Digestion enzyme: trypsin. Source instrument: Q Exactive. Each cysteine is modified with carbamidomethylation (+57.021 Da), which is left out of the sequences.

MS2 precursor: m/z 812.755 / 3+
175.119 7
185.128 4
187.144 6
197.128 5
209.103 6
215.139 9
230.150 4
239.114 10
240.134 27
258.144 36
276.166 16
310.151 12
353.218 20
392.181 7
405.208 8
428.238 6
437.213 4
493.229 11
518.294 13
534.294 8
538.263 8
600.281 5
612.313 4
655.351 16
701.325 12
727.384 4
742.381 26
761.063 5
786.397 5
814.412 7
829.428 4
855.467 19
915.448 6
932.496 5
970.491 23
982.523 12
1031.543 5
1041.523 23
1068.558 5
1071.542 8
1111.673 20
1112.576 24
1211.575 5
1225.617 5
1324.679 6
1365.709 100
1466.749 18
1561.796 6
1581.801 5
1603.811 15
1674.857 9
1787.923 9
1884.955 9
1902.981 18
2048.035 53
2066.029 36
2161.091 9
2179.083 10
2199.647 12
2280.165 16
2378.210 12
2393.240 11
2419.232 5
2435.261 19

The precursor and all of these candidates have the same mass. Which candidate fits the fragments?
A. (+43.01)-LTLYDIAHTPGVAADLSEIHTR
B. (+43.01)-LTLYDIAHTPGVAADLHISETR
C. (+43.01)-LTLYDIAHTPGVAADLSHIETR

Option C. Count of matched b and y ions: 25 for A, 25 for B and 27 for C.

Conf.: very likely
Ion assignments: 1365.71 (y_13+) | 2048.04 (y_19-H2O+) | 2066.03 (y_19+) | 258.14 (b_2+) | 240.13 (b_2-H2O+) | 742.38 (y_6+) | 1112.58 (y_10+) | 1041.52 (y_9+) | 970.49 (b_8+) | 353.22 (b_3-H2O+) | 855.47 (y_7+) | 1902.98 (y_18+) | 1466.75 (b_14+) | 2280.17 (y_21+) | 276.17 (y_2+) | 655.35 (y_5+) | 1603.81 (y_15+) | 518.29 (y_4+) | 310.15 (internal AHT) | 493.23 (internal TLYD) | 2179.08 (y_20+) | 239.11 (internal HT) | 215.14 (internal TL) | 2161.09 (b_20+) | 1884.96 (y_18-H2O+) | 1787.92 (y_17+) | 1674.86 (y_16+) | 1071.54 (b_9+) | 405.21 (y_3+) | 534.29 (b_4+) | 392.18 (internal LYD) | 175.12 (y_1+) | 1324.68 (b_12+) | 428.24 (y_7++) | 209.10 (internal AH) | 187.14 (internal TL-CO) | 1225.62 (b_11+) | 197.13 (internal TL-H2O) | 1581.80 (b_15+) | 437.21 (internal DIAH) | 230.15 (a_2+) | 185.13 (internal IA) | 829.43 (y_16-NH3++)